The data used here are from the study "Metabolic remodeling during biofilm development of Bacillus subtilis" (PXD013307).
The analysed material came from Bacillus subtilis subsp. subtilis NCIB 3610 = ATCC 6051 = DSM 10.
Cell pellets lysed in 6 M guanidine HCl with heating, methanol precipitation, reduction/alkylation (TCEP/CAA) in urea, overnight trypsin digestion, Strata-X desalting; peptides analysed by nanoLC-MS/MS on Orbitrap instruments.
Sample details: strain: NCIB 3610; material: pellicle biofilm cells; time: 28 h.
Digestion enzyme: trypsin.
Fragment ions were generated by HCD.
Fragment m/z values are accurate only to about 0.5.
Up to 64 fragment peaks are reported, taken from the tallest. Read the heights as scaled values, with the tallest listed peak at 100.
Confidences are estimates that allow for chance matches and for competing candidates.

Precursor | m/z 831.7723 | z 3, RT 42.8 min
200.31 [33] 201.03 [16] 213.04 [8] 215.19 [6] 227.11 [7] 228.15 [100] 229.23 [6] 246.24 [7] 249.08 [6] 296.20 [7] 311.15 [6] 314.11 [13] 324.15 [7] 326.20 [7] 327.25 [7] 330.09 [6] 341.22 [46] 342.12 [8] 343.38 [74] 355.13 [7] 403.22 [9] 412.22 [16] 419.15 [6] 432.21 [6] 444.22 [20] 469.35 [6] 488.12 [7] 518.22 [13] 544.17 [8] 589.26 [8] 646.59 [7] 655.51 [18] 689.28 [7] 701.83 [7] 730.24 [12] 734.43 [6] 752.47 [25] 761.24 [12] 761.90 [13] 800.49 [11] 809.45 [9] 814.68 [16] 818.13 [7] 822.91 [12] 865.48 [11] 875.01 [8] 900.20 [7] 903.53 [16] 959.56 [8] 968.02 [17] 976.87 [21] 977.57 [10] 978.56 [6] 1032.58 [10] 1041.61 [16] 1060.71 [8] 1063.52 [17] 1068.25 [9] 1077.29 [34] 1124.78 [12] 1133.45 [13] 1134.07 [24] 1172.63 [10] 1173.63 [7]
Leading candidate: NILAEFGLNPDHGHIINGHTPVK
Probability: 0.99
Modifications: none | Formula: C112H173N33O32 | Intensity explained: 63% | From protein: Fructose-1,6-bisphosphatase class 3 (fbp, Q45597) | Position in protein: 513-535 | Taxon: Bacillus subtilis
Peaks accounted for:
246.24 → y2 +VK
343.38 → y3 +P
444.22 → y4 +T
752.47 → y7 +NGH
865.48 → y8 +I
1172.63 → y11 +GHI
655.51 → y12^2 +H
761.90 → y14^2 +PD
875.01 → y16^2 +LN
903.53 → y17^2 +G
976.87 → y18^2 +F
1077.29 → y20^2 +AE
1134.07 → y21^2 +L
228.15 → b2 +NI
341.22 → b3 +L
412.22 → b4 +A
326.20 → y3-NH3
734.43 → y7-H2O
809.45 → y15-H2O^2
968.02 → y18-H2O^2
1032.58 → y19-H2O^2
324.15 → b3-NH3
200.31 → a2
1041.61 → y19^2 or a10
1124.78 → b21^2 or y21-H2O^2
1173.63 → y11 M+1